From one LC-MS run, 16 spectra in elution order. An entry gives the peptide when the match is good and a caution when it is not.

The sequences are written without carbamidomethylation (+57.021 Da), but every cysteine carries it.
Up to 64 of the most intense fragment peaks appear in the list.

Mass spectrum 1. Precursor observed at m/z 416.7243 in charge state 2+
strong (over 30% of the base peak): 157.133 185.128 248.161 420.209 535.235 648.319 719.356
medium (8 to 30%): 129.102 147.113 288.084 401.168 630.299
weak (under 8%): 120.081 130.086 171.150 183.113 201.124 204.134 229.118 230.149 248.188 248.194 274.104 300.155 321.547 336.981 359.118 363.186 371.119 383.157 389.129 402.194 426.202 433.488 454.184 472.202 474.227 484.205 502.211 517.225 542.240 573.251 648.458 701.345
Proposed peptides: {"IALDGDTK": "confident, 99%"}
Modified residues: none
Formula: C35H61N9O14
Explained intensity: 89%
Protein match: Transketolase (TKT, P29401)
Protein positions: 336-343
Annotation: y7+ 719.356 | a2+ 157.133 | y6+ 648.319 | y2+ 248.161 | b2+ 185.128 | y5+ 535.235 | y4+ 420.209 | y1-H2O+ 129.102 | y1+ 147.113 | int LDGD 401.168 | int DGD 288.084 | int DGDT 389.129 | y2-H2O+ 230.149 | y7-H2O+ 701.345 | int LD 229.118 | y3+ 363.186 | y1-NH3+ 130.086 | y5-H2O+ 517.225 | int GDT 274.104 | int ALD 300.155 | y4-H2O+ 402.194 | int LD-CO 201.124

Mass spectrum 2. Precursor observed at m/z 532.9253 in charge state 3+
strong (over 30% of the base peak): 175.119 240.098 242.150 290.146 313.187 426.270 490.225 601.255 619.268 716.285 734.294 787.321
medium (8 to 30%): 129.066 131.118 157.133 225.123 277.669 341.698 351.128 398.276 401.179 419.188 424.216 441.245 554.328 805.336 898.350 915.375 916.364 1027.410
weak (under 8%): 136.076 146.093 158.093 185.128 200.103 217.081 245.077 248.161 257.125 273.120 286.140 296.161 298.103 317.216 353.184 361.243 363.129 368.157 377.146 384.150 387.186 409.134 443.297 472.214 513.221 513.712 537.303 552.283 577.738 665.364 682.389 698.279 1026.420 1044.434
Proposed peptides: no reliable match

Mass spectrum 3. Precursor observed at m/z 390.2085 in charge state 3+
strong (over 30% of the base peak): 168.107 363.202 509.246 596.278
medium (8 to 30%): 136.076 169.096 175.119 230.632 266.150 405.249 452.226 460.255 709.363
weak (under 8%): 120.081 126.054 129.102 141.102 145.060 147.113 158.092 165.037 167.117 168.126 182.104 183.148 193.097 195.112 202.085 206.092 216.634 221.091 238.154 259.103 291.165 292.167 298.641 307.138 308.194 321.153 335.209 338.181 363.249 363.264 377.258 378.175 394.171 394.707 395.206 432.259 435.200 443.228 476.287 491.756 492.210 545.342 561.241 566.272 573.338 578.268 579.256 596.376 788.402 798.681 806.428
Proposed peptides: {"PAPPPISGGGYR": "confident, 99%"}
Modified residues: none
Formula: C53H81N15O15
Explained intensity: 82%
Protein match: Fibrinogen beta chain (FGB, P02675)
Protein positions: 61-72
Annotation: b4+ 363.202 | y6+ 596.278 | y5+ 509.246 | b5+ 460.255 | b3+ 266.150 | y4+ 452.226 | int PPPI 405.249 | y1+ 175.119 | b2+ 169.096 | imm Y 136.076 | y7+ 709.363 | a4+ 335.209 | y3+ 395.206 | a2+ 141.102 | int PP 195.112 | y6-NH3+ 579.256 | a5+ 432.259 | int SG 145.060 | y6-H2O+ 578.268 | y1-NH3+ 158.092 | y4-NH3+ 435.200 | b6+ 573.338 | y2-NH3+ 321.153 | y9-H2O++ 443.228 | y3-NH3+ 378.175 | int SGGG 259.103 | y2+ 338.181 | int PPI 308.194 | int PPP 292.167 | y6++ 298.641 | int PP-CO 167.117 | a6+ 545.342 | int GY-CO 193.097 | y8-H2O++ 394.707 | a3+ 238.154 | y8-H2O+ 788.402 | y10-H2O++ 491.756 | int GY 221.091

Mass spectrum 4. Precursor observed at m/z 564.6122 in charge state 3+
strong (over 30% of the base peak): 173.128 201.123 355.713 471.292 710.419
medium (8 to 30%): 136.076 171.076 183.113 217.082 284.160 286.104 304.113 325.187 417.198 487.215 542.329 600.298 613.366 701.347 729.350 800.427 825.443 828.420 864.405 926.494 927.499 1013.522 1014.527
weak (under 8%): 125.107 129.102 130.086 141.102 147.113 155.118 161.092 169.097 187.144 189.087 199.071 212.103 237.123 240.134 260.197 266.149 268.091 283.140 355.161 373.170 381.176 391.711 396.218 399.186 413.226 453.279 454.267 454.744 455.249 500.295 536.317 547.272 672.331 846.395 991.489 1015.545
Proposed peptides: {"LRTEGDGVYTLNN[Ammonia-loss]EK": "tentative, 60%", "LRTEGDGVYTLN[Ammonia-loss]NEK": "doubtful, 15%"}
Annotation (best match): b7+ 729.350 | imm Y 136.076 | y6+ 701.347 | b8+ 828.420 | y7+ 864.405 | y5+ 600.298 | y4+ 487.215 | a8+ 800.427 | y1+ 147.113 | y1-H2O+ 129.102 | b6+ 672.331 | y7-H2O+ 846.395 | y1-NH3+ 130.086 | y3+ 373.170 | y3-H2O+ 355.161 | b9+ 991.489

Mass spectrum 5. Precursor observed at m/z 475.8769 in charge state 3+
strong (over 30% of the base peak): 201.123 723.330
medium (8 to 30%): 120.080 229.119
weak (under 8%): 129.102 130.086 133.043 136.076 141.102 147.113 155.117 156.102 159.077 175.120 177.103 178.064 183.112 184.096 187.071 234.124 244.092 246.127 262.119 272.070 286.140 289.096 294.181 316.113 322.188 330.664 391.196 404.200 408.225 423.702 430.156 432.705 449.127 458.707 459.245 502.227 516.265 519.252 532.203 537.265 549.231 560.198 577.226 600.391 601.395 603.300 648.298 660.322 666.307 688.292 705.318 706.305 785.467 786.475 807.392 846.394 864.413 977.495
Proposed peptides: {"CQCLGFGSGHFR": "confident, 99%"}
Modified residues: only the fixed ones
Formula: C60H88N20O17S2
Explained intensity: 15%
Protein match: Fibronectin (FN1, P02751)
Protein positions: 2324-2335
Annotation: imm F 120.080 | y6+ 660.322 | a1+ 133.043 | y8+ 864.413 | y4+ 516.265 | y8-H2O++ 423.702 | y5+ 603.300 | y8-H2O+ 846.394 | b2+ 289.096 | y7+ 807.392 | y7++ 404.200 | b3+ 449.127 | b2-NH3+ 272.070 | y2+ 322.188 | y6++ 330.664 | y8++ 432.705 | y1+ 175.120 | y9+ 977.495 | y3+ 459.245

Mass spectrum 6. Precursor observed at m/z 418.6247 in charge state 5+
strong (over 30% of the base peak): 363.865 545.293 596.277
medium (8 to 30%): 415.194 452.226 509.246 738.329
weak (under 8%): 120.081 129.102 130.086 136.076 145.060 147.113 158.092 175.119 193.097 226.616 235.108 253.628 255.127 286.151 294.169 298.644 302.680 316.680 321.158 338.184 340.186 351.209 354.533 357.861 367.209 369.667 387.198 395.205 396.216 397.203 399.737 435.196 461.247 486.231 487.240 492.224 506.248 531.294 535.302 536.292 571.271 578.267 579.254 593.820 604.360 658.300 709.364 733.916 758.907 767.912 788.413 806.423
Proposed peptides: {"REEAPS[Dehydrated]LRPAPPPISGGGYR": "fairly confident, 85%"}
Modified residues: dehydration on S6
Formula: C92H145N29O27
Explained intensity: 82%
Protein match: Fibrinogen beta chain (FGB, P02675)
Protein positions: 53-72
Annotation: b10++ 545.293 | b10+++ 363.865 | y6+ 596.277 | y5+ 509.246 | b3+ 415.194 | y4+ 452.226 | b11+++ 396.216 | y3+ 395.205 | imm Y 136.076 | y1+ 175.119 | y16+++ 535.302 | b4+ 486.231 | b2+ 286.151 | b11++ 593.820 | a3+ 387.198 | int PS[Dehydrated]LRPA 604.360 | b8++ 461.247 | y6-H2O+ 578.267 | int SG 145.060 | b4-NH3++ 235.108 | y2-NH3+ 321.158 | y4++ 226.616 | y2+ 338.184 | b9+++ 340.186 | y5++ 255.127 | y8+ 806.423 | y1-NH3+ 158.092 | y8-H2O+ 788.413 | y6++ 298.644 | y5-NH3+ 492.224 | y7+ 709.364 | y6-NH3+ 579.254 | y4-NH3+ 435.196

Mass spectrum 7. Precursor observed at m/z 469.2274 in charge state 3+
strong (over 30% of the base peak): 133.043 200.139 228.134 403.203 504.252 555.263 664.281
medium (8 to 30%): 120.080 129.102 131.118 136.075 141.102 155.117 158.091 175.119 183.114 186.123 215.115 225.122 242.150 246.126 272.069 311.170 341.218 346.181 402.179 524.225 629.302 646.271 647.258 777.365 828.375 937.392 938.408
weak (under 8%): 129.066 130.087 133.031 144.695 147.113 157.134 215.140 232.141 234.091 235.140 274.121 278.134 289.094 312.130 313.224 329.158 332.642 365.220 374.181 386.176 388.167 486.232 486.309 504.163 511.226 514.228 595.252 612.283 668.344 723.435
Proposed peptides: {"NLLQCICTGNGR": "confident, 99%"}
Modified residues: only the fixed ones
Formula: C55H96N20O19S2
Explained intensity: 66%
Protein match: Fibronectin (FN1, P02751)
Protein positions: 254-265
Annotation: y6+ 664.281 | y5+ 504.252 | a2+ 200.139 | imm C(cam) 133.043 | y4+ 403.203 | b2+ 228.134 | b3+ 341.218 | int LQ 242.150 | int CI-CO 246.126 | y8+ 937.392 | y6-NH3+ 647.258 | y7+ 777.365 | b5+ 629.302 | int LQC 402.179 | y1+ 175.119 | y6-H2O+ 646.271 | y1-NH3+ 158.091 | y2-NH3+ 215.115 | y3+ 346.181 | y9-H2O++ 524.225 | int QC 289.094 | y2+ 232.141 | int CI 274.121 | b5-NH3+ 612.283 | y3-NH3+ 329.158 | y6++ 332.642 | a3+ 313.224 | y4-NH3+ 386.176

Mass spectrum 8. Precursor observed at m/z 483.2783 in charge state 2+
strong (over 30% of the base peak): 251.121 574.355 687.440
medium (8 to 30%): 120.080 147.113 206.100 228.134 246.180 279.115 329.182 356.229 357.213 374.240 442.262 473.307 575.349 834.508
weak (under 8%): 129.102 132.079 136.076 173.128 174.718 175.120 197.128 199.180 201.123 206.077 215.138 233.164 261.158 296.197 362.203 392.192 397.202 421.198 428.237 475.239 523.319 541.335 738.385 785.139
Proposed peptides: {"MFLTVQVK": "confident, 99%"}
Modified residues: none
Formula: C45H76N10O11S
Explained intensity: 81%
Protein match: Alpha-2-macroglobulin (A2M, P01023)
Protein positions: 101-108
Annotation: a2+ 251.121 | y6+ 687.440 | y5+ 574.355 | imm F 120.080 | b2+ 279.115 | y7+ 834.508 | int TVQ 329.182 | y3+ 374.240 | y4+ 473.307 | int VQ 228.134 | y3-NH3+ 357.213 | y2+ 246.180 | y1+ 147.113 | int LTVQ 442.262 | y3-H2O+ 356.229 | int FL-CO 233.164 | y1-H2O+ 129.102 | int TV 201.123 | int LT 215.138 | int TV-CO 173.128 | int LT-H2O 197.128 | b4-H2O+ 475.239 | int FL 261.158

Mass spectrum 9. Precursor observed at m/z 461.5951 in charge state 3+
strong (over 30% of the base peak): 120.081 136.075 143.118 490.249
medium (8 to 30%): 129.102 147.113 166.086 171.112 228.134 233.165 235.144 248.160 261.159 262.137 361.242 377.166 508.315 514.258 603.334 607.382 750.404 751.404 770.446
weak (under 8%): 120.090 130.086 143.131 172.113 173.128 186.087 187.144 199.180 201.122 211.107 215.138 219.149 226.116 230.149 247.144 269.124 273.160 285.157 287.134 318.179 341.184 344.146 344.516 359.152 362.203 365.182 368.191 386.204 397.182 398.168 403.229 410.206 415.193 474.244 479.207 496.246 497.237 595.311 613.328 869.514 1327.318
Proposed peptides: {"VQGTQVYVFLTK": "confident, 99%"}
Modified residues: none
Formula: C65H103N15O18
Explained intensity: 58%
Protein match: Hemopexin (HPX, P02790)
Protein positions: 321-332
Annotation: imm F 120.081 | imm Y 136.075 | int FL-CO 233.165 | y2+ 248.160 | y5+ 607.382 | y4+ 508.315 | y1-H2O+ 129.102 | y1+ 147.113 | int FL 261.159 | y6+ 770.446 | b2+ 228.134 | b5+ 514.258 | y3+ 361.242 | y1-NH3+ 130.086 | int VF 247.144 | int YVF 410.206 | b4-H2O+ 368.191 | b5-H2O+ 496.246 | b5-NH3+ 497.237 | int QGT-H2O 269.124 | int QGT 287.134 | b4+ 386.204 | y2-H2O+ 230.149 | b2-NH3+ 211.107 | int VF-CO 219.149 | b6+ 613.328 | int QG 186.087 | int LT 215.138 | y7+ 869.514 | b3+ 285.157 | int QGTQ 415.193 | int LT-CO 187.144

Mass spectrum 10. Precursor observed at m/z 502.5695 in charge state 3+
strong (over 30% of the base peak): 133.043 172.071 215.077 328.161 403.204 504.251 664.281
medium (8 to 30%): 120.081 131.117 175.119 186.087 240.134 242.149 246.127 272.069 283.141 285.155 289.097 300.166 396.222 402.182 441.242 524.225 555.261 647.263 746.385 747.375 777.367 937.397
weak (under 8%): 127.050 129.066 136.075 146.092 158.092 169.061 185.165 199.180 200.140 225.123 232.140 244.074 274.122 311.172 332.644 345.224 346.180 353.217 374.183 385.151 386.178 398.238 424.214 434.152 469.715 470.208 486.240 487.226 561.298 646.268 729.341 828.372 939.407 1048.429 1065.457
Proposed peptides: {"[Carbamyl]-GNLLQCICTGNGR": "fairly confident, 85%"}
Modified residues: carbamylation on the N-terminus
Formula: C58H100N22O21S2
Explained intensity: 72%
Protein match: Fibronectin (FN1, P02751)
Protein positions: 253-265
Annotation: y6+ 664.281 | y5+ 504.251 | b2+ 215.077 | b3+ 328.161 | int GN 172.071 | imm C(cam) 133.043 | y4+ 403.204 | y8+ 937.397 | a3+ 300.166 | y7+ 777.367 | int CI-CO 246.127 | y9-H2O++ 524.225 | b4+ 441.242 | int LQC 402.182 | int LQ 242.149 | int QC 289.097 | y1+ 175.119 | y6-H2O+ 646.268 | int CI 274.122 | b4-NH3+ 424.214 | y9-NH3+ 1048.429 | y3+ 346.180 | y6++ 332.644 | y2+ 232.140 | y9+ 1065.457 | int CIC 434.152 | y5-H2O+ 486.240 | y5-NH3+ 487.226 | y4-NH3+ 386.178 | y1-NH3+ 158.092

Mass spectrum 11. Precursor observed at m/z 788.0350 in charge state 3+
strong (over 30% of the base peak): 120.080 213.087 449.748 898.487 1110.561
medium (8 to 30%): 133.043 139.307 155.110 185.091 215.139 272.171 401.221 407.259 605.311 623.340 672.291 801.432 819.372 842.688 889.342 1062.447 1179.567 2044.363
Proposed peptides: {"GFGPDPTFSSCVPDPPVISEEK": "fairly confident, 90%"}
Modified residues: only the fixed ones
Formula: C105H156N24O36S
Explained intensity: 78%
Protein match: Latent-transforming growth factor beta-binding protein 1 (LTBP1, Q14766)
Protein positions: 655-676
Annotation: y8+ 898.487 | y8++ 449.748 | y10+ 1110.561 | int PD 213.087 | imm F 120.080 | y7+ 801.432 | y7++ 401.221 | y5+ 605.311 | int PPVISE 623.340 | imm C(cam) 133.043 | b8+ 819.372 | int PD-CO 185.091 | b7+ 672.291

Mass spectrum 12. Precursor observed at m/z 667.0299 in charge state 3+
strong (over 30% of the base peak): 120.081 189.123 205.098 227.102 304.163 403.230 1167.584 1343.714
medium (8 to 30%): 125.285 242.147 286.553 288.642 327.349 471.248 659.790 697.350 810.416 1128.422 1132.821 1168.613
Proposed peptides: {"FGVVLDEIKPSSAPELQAV": "fairly confident, 90%"}
Modified residues: none
Formula: C91H147N21O29
Explained intensity: 59%
Protein match: Coatomer subunit epsilon (COPE, O14579)
Protein positions: 66-84
Annotation: y2+ 189.123 | int PE 227.102 | b3+ 304.163 | b13+ 1343.714 | imm F 120.081 | b2+ 205.098 | b4+ 403.230 | b11-NH3+ 1168.613 | int LQ 242.147

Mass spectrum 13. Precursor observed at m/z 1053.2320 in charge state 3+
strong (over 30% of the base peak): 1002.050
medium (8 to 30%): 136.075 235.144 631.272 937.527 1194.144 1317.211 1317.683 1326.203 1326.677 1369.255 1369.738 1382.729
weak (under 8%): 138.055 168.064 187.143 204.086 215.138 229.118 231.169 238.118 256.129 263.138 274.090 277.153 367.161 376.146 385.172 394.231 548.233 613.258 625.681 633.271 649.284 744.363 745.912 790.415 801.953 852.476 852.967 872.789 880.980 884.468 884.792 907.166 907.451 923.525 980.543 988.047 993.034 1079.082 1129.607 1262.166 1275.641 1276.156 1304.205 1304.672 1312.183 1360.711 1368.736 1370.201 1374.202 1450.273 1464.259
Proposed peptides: {"EVVPRPRPGVTEATITGLEPGTEYTIYVI": "fairly confident, 90%"}
Modified residues: none
Formula: C143H229N35O45
Explained intensity: 63%
Protein match: Fibronectin (FN1, P02751)
Protein positions: 2037-2065
Annotation: b19++ 1002.050 | imm Y 136.075 | b25-NH3++ 1317.683 | b18++ 937.527 | b23++ 1194.144 | b26++ 1382.729 | b25++ 1326.203 | int YV-CO 235.144 | int EPGT 385.172 | b22++ 1129.607 | y2+ 231.169 | b17++ 880.980 | b27++ 1464.259 | int YV 263.138 | b15++ 801.953 | int PGT-H2O 238.118 | b21++ 1079.082 | b16++ 852.476 | int PGT 256.129 | b19-H2O++ 993.034 | int PGTEYT 649.284 | int IY 277.153 | b26-NH3++ 1374.202 | int PGTEY 548.233 | int TI 215.138 | b2+ 229.118 | y3+ 394.231 | int TI-CO 187.143

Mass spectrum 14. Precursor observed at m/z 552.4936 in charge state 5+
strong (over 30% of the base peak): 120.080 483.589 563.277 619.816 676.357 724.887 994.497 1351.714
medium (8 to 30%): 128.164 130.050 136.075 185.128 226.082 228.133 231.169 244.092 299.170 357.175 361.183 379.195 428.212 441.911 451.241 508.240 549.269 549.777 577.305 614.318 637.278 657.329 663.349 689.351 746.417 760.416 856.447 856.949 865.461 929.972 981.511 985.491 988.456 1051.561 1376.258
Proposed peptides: {"SGNTFRPEVHLLPPPSEELALNELV": "fairly confident, 90%"}
Modified residues: none
Formula: C124H196N32O39
Explained intensity: 77%
Annotation: b12++ 676.357 | b12+ 1351.714 | b10++ 563.277 | b13++ 724.887 | b11++ 619.816 | imm F 120.080 | b18++ 994.497 | b13+++ 483.589 | b12+++ 451.241 | int LNE 357.175 | b17++ 929.972 | int PPPSEE 637.278 | int NE 244.092 | b16-NH3++ 856.949 | int NE-H2O 226.082 | int PPPSE 508.240 | int LN 228.133 | b16-H2O++ 856.447 | b18-H2O++ 985.491 | int ALNE 428.212 | int PPPS 379.195 | y2+ 231.169 | b16+++ 577.305 | int LA 185.128 | int ALN 299.170 | b16++ 865.461

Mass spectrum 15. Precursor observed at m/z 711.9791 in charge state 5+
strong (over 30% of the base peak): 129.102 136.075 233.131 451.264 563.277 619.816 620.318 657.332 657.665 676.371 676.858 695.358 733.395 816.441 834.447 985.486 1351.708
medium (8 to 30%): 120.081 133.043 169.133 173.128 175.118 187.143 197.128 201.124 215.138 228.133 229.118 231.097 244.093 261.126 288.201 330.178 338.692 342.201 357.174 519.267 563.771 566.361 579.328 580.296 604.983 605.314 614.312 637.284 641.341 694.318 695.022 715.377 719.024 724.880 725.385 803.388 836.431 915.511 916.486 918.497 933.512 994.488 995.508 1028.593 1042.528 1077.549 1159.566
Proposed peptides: {"SGNTFRPEVHLLPPPS[Dehydrated]EELALNELVTLTCLAR": "doubtful, 15%", "SGNTFRPEVHLLPPPSE[Dehydrated]ELALNELVTLTCLAR": "doubtful, 10%", "SGNTFRPEVHLLPPPSEE[Dehydrated]LALNELVTLTCLAR": "doubtful, 10%"}
Annotation (best match): y5+ 620.318 | b12+ 1351.708 | y7+ 834.447 | b18+++ iso1 657.665 | b10++ 563.277 | b18++ 985.486 | b18+++ 657.332 | y7-H2O+ 816.441 | y6+ 733.395 | b11++ 619.816 | y8+ 933.512 | imm F 120.081 | int VT 201.124 | imm C(cam) 133.043 | b13++ iso1 725.385 | y1+ 175.118 | y8-H2O+ 915.511 | y10-H2O++ 579.328 | int NE 244.093 | b17+++ 614.312 | b20++ 1077.549 | y4+ 519.267 | int TL 215.138 | int LNE 357.174 | b13++ 724.880 | int LN 228.133 | int EV 229.118 | int VT-CO 173.128 | y8-NH3+ 916.486 | b19+++ 695.022 | int ELV 342.201 | int TL-H2O 197.128 | y9-H2O+ 1028.593 | int TL-CO 187.143

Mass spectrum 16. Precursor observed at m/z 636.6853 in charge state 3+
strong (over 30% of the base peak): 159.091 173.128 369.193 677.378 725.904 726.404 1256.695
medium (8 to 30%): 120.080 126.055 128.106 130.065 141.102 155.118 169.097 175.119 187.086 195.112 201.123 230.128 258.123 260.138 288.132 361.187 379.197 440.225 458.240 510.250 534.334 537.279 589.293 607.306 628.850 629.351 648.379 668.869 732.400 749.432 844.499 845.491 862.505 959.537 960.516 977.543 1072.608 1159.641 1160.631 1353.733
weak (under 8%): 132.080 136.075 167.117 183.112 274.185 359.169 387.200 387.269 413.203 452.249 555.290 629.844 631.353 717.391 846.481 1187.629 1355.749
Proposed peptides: {"VTWAPPPSID[Dehydrated]LTNFLVR": "leaning, 75%", "VTWAPPPS[Dehydrated]IDLTNFLVR": "doubtful, 10%"}
Protein match: Fibronectin (FN1, P02751)
Protein positions: 1376-1392
Annotation (best match): imm W 159.091 | y12++ 677.378 | y13++ iso1 726.404 | y13++ 725.904 | y11+ 1256.695 | b3-H2O+ 369.193 | a2+ 173.128 | b2+ 201.123 | imm F 120.080 | y12+ 1353.733 | y5+ 648.379 | y6+ 749.432 | y8+ 959.537 | y1+ 175.119 | y7-NH3+ 845.491 | y11++ iso1 629.351 | y4+ 534.334 | y6-NH3+ 732.400 | int PPPS 379.197 | y11++ 628.850 | int AP-CO 141.102 | y7-H2O+ 844.499 | int PP 195.112 | int WA 258.123 | b4+ 458.240 | int TW 288.132 | int WA-CO 230.128 | int AP 169.097 | y12-NH3++ 668.869 | y9+ 1072.608 | y10+ 1159.641 | y7+ 862.505 | b4-H2O+ 440.225 | b5-H2O+ 537.279 | int TW-CO 260.138 | int PPPSID[Dehydrated] 589.293 | int TWA 359.169 | b3+ 387.200 | int PP-CO 167.117 | y2+ 274.185 | b5+ 555.290 | b2-H2O+ 183.112 | y3+ 387.269 | y13-NH3++ 717.391 | y5-NH3+ 631.353

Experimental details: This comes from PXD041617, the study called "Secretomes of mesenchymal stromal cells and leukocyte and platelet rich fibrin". Sampled organism(s): Homo sapiens. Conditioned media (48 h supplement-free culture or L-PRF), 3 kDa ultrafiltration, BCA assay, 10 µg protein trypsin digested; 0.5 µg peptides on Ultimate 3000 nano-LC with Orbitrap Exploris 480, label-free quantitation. Experimental condition: material: L-PRF conditioned medium; extract: conditioned medium, 3 kDa ultrafiltration. Proteolysis was carried out with trypsin. These are HCD spectra.